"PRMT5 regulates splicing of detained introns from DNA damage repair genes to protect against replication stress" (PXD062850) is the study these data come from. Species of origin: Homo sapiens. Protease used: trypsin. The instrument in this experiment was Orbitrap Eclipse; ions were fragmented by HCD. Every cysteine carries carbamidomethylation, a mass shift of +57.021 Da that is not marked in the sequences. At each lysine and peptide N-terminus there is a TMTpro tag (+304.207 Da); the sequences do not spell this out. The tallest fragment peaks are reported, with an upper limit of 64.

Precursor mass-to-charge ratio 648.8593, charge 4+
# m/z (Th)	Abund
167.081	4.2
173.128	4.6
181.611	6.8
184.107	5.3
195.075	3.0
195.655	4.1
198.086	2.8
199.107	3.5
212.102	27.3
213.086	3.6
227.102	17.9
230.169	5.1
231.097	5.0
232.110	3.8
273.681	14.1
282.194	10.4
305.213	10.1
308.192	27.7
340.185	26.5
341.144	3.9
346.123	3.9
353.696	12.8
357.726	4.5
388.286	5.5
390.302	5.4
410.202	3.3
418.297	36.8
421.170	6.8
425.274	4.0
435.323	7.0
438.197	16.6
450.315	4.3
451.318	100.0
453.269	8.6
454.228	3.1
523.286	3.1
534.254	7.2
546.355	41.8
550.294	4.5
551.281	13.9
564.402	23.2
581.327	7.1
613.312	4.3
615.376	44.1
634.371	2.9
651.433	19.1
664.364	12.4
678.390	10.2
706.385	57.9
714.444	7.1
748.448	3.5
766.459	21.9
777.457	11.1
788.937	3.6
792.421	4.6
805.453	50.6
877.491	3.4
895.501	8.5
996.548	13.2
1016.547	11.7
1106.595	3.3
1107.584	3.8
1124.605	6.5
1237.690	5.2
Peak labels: 451.318 [y1 +K], 564.402 [y2 +L], 651.433 [y3 +S], 766.459 [y4 +D], 895.501 [y5 +E], 996.548 [y6 +T], 1124.605 [y7 +Q], 1237.690 [y8 +L], 788.937 [y11++ +PEL], 418.297 [b1 +L], 546.355 [b2 +Q], 706.385 [b3 +C], 805.453 [b4 +V], 1016.547 [b6 +PN], 748.448 [y4-H2O], 877.491 [y5-H2O], 1106.595 [y7-H2O], 1107.584 [y7-NH3], 390.302 [a1], 678.390 [a3], 777.457 [a4], 184.107 [PN-CO internal], 199.107 [PE-CO internal], 212.102 [PN internal], 213.086 [TE-H2O internal], 227.102 [PE internal], 231.097 [TE internal], 340.185 [PEL internal], 341.144 [NPE internal], 346.123 [TED internal], 438.197 [PNPE internal], 453.269 [PELL internal], 454.228 [NPEL internal], 551.281 [PNPEL internal], 581.327 [PELLQ internal], 664.364 [PNPELL internal], 305.213 [intact tag]
Rank 1: LQCVPNPELLQTEDSLK
Conf.: 99%
Mass error: -1.7 ppm
Bond coverage: 13 of 16
Protein: Protein VAC14 homolog (VAC14, Q08AM6)
Organism: Homo sapiens
Neutral mass: 2591.408 Da